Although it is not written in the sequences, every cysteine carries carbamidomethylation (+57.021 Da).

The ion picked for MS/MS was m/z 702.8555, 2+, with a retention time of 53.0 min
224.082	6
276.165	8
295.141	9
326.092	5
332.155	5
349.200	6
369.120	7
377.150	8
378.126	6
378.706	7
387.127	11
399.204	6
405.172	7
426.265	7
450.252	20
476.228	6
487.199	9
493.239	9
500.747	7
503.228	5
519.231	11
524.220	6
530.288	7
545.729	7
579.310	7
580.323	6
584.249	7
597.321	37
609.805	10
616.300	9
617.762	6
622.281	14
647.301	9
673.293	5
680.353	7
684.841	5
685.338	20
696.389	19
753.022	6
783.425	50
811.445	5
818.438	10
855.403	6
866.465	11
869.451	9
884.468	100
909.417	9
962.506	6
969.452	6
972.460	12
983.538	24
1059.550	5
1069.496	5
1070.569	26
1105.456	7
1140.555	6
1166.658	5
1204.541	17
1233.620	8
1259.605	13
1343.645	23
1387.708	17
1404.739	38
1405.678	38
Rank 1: GNYSVTSVFTTTK
Assignment confidence: 99%
PTMs: none; Elemental formula: C62H97N15O22; Theoretical neutral mass: 1403.6933 Da; Precursor neutral mass: 1403.696 Da
Peak annotations:
m/z 450.252: y4
m/z 503.228: b5-H2O
m/z 579.310: y5-H2O
m/z 597.321: y5
m/z 622.281: b6
m/z 696.389: y6
m/z 783.425: y7
m/z 866.465: y8-H2O
m/z 884.468: y8
m/z 983.538: y9
m/z 1070.569: y10
m/z 1233.620: y11

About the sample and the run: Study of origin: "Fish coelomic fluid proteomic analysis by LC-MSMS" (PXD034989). Digestion enzyme: trypsin. The instrument used was timsTOF Pro.